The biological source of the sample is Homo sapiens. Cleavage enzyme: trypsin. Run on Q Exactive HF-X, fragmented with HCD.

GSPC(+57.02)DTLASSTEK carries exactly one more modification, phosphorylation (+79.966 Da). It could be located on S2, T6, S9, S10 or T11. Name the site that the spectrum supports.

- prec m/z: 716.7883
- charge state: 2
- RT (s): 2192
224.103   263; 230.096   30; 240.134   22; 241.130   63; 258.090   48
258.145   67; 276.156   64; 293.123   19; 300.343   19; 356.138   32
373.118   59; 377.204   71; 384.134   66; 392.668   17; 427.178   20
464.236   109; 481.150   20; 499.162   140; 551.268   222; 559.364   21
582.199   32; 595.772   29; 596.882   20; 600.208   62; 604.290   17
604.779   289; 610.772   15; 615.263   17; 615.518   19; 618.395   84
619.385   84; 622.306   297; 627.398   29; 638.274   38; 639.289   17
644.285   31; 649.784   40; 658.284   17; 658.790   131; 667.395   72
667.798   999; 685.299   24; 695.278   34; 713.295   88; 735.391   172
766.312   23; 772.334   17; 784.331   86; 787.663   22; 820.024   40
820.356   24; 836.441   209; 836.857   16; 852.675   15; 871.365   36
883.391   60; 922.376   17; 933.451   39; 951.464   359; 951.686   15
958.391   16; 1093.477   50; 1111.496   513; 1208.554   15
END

Placement on S2 fits y11^2 at 604.779, y9 at 951.464 and y10 at 1111.496; placement on T6 does not. y6 at 622.306, y9 at 951.464 and y10 at 1111.496 can be explained by S2 but not by S9. The signal assigned to y6 at 622.306, y9 at 951.464 and y10 at 1111.496 is compatible with S2 and not with S10. S2 is the modified position, so the peptide reads GS(+79.97)PC(+57.02)DTLASSTEK.

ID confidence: confident
Fragment matches:
224.103,b3-H3PO4
230.096,int. PC(+57.02)-CO
258.090,int. PC(+57.02)
258.145,y2-H2O
276.156,y2
373.118,int. PC(+57.02)D
377.204,y3
384.134,b4-H3PO4
464.236,y4
499.162,b5-H3PO4
551.268,y5
595.772,y11-H2O^2
600.208,b6-H3PO4
604.290,y6-H2O
604.779,y11^2
622.306,y6
639.289,y12-H3PO4^2
658.284,int. PC(+57.02)DTLA
667.798,parent-H3PO4^2
713.295,b7-H3PO4
735.391,y7
784.331,b8-H3PO4
836.441,y8
871.365,b9-H3PO4
933.451,y9-H2O
951.464,y9
958.391,b10-H3PO4
1093.477,y10-H2O
1111.496,y10
1208.554,y11